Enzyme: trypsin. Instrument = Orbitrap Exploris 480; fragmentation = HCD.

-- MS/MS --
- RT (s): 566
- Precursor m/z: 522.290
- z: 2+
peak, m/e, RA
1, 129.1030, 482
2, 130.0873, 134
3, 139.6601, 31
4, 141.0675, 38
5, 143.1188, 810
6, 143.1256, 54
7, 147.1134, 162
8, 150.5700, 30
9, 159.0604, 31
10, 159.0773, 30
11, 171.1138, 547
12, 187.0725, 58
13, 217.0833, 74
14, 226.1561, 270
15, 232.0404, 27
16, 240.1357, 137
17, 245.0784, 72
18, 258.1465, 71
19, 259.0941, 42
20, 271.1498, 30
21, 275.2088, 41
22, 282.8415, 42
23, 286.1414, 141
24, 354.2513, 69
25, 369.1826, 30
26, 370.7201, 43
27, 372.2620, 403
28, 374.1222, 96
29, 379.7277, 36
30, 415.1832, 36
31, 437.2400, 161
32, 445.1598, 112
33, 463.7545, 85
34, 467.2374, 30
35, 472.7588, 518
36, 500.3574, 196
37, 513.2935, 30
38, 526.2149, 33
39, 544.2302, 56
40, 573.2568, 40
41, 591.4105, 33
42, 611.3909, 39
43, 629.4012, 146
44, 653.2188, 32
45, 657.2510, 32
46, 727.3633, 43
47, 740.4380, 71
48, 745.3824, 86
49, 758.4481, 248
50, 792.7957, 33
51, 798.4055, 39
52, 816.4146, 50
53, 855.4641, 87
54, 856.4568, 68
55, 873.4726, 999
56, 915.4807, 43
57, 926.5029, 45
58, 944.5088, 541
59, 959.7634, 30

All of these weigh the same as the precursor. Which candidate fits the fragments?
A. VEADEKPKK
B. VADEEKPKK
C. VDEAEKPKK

The answer is B. Number of matched b and y ions: 9 for A, 15 for B and 9 for C.

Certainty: 99%
Assigned peaks:
- 129.10: y1-H2O
- 130.09: y1-NH3
- 143.12: a2
- 147.11: y1
- 159.08: int. AD-CO
- 171.11: b2
- 187.07: int. AD
- 217.08: int. DE-CO
- 226.16: int. KP
- 245.08: int. DE
- 258.15: a3
- 259.09: int. EE
- 275.21: y2
- 286.14: b3
- 354.25: y3-H2O
- 370.72: y6-H2O^2
- 372.26: y3
- 374.12: int. DEE
- 379.73: y6^2
- 415.18: b4
- 437.24: y7^2
- 445.16: int. ADEE
- 463.75: y8-H2O^2
- 472.76: y8^2
- 500.36: y4
- 513.29: precursor-H2O^2
- 526.21: b5-H2O
- 544.23: b5
- 611.39: y5-H2O
- 629.40: y5
- 740.44: y6-H2O
- 758.45: y6
- 855.46: y7-H2O
- 873.47: y7
- 926.50: y8-H2O
- 944.51: y8